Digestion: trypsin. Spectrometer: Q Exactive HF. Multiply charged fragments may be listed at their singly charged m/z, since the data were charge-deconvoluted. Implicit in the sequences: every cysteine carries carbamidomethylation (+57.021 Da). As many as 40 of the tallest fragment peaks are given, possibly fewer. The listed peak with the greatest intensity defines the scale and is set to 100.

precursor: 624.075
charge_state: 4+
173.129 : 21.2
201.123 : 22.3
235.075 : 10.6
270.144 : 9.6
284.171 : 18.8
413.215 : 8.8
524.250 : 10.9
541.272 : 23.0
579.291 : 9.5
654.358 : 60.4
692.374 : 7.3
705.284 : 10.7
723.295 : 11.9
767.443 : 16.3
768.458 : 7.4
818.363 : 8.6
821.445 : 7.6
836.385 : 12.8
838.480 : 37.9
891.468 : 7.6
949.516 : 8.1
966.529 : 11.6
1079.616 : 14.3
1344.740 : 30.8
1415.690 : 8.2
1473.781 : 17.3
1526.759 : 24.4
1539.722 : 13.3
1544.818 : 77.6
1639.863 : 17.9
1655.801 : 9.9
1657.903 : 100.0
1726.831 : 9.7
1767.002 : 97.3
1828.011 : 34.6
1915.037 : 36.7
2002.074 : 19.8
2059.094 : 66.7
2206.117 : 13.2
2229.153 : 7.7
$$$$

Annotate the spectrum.
284.171 = y2, 413.215 = y3, 541.272 = y4, 654.358 = y5, 767.443 = y6, 838.480 = y7, 966.529 = y8, 1079.616 = y9, 1344.740 = y11, 1473.781 = y12, 1544.818 = y13, 1657.903 = y14, 1828.011 = y16, 1915.037 = y17, 2002.074 = y18, 2059.094 = y19, 2206.117 = y20, 201.123 = b2, 723.295 = b8, 836.385 = b9, 1655.801 = b16, 1726.831 = b17, 524.250 = y4-NH3, 821.445 = y7-NH3, 949.516 = y8-NH3, 2229.153 = y21-CH4SO, 270.144 = b3-H2O, 705.284 = b8-H2O, 818.363 = b9-H2O, 173.129 = a2, 235.075 = internal SM(ox)

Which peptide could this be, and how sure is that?
LSSM(ox)GSSGILAEHQLQALLQEHK - confident, 99%

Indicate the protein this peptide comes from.
Transducin/WD40 repeat-like superfamily protein (TWD40-1, F4J0P2), residues 377 to 399 (other genes whose proteins hold it: 5).